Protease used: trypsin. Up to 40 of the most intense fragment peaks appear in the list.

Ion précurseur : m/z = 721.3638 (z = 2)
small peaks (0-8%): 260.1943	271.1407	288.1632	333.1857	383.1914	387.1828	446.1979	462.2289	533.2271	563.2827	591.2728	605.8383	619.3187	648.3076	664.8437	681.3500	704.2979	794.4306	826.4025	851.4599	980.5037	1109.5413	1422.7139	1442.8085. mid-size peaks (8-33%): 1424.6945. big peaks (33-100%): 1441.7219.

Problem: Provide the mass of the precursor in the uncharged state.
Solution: 1440.713 Da, i.e. (m/z − 1.00728) × 2.

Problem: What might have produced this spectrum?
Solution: (cam)-FKEEGIEYTIR
Estimated probability: 0.85
Alternative assignments: none found

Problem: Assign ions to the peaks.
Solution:
1441.7219 → precursor
333.1857 → b(2)
980.5037 → y(8)
851.4599 → y(7)
619.3187 → y(10)^2
681.3500 → y(5)
591.2728 → b(4)
462.2289 → b(3)
1109.5413 → y(9)
794.4306 → y(6)
648.3076 → b(5)
387.1828 → int KEE

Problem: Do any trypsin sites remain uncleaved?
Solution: 1; cleavage was missed after K2.